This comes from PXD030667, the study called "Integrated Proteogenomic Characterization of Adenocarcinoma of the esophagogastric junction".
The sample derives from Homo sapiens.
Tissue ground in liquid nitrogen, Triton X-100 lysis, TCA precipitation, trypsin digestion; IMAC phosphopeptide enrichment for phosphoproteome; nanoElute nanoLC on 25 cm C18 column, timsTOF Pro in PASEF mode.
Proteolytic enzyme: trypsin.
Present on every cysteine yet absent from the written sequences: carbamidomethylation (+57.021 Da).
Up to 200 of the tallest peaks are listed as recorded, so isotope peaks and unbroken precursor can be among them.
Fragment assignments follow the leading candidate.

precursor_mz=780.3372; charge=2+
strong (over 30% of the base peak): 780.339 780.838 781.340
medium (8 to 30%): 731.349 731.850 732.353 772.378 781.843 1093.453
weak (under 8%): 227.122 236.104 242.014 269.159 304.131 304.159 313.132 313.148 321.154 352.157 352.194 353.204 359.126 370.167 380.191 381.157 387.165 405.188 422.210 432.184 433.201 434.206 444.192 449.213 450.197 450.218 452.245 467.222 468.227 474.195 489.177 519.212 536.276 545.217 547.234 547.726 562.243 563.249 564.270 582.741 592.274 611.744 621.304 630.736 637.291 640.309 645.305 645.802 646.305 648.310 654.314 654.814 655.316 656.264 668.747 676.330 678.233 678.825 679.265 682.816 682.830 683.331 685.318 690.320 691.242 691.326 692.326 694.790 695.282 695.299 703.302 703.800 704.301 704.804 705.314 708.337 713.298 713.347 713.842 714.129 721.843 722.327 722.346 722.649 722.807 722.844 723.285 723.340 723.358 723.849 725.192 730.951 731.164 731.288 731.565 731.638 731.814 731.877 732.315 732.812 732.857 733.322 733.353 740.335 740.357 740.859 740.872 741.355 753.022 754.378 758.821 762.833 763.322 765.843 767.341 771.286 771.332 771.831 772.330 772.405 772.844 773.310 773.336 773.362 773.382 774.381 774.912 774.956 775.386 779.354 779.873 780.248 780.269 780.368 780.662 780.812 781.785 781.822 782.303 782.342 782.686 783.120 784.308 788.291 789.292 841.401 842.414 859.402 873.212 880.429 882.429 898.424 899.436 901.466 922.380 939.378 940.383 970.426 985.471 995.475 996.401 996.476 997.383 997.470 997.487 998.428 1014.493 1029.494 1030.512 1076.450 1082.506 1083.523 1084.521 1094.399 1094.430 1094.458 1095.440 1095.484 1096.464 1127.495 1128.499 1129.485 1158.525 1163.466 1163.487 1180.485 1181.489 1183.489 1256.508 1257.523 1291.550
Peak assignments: y2 +ER = 304.159, y3 +E = 433.201, y4 +E = 562.243, y6 +PL = 772.378, y7 +S(+79.97) = 939.378, y8 +G = 996.401, y9 +P = 1093.453, y9^2+ = 547.234, y10 +S = 1180.485, y12^2+ +PQ = 703.302, y13^2+ +G = 731.814, b4 = 380.191, b5 +S = 467.222, b6 +P = 564.270, b7 +G = 621.304, b8 +S(+79.97) = 788.291, b10 +PL = 998.428, b12 +EE = 1256.508, y4-NH3 = 545.217, y6-H2O = 754.378, y7-H3PO4 = 841.401, y8-H3PO4 = 898.424, y9-H3PO4 = 995.475, y10-H3PO4 = 1082.506, y10-NH3 = 1163.466, y12-H3PO4^2+ = 654.314, y12-NH3^2+ = 694.790, y13-H3PO4^2+ = 682.816, y13-H2O^2+ = 722.807, y13-NH3^2+ = 723.285, b5-H2O = 449.213, b5-NH3 = 450.197, b8-H3PO4 = 690.320, b11-H3PO4 = 1029.494, b12-H3PO4 = 1158.525, a4 = 352.194, a6 = 536.276, parent-H3PO4^2+ = 731.349, parent-H2O^2+ = 771.332, parent-NH3^2+ = 771.831, parent^2+ = 780.339, int(PQS) = 313.148, int(GPQS) = 370.167, y3 isotope = 434.206, b5-H2O isotope = 450.218, b5 isotope = 468.227, y4 isotope = 563.249, y12-H3PO4^2+ isotope = 654.814, y12-H3PO4^2+ 2nd isotope = 655.316, b8-H3PO4 isotope = 691.326, b8-H3PO4 2nd isotope = 692.326, y12^2+ isotope = 703.800, y12^2+ 2nd isotope = 704.301, y12^2+ 3rd isotope = 704.804, y13^2+ isotope = 732.315, y13^2+ 2nd isotope = 732.812, parent-NH3^2+ isotope = 772.330, y7 isotope = 940.383, y9-H3PO4 isotope = 996.476, y9-H3PO4 2nd isotope = 997.487, y9 isotope = 1094.458, y10 isotope = 1181.489
Potential peptides:
* PGPQSPGS(+79.97)PLEEER: firm, 99%
Precursor error: -4.2 ppm
Share of listed intensity explained: 52%
Bonds covered: 10 of 13
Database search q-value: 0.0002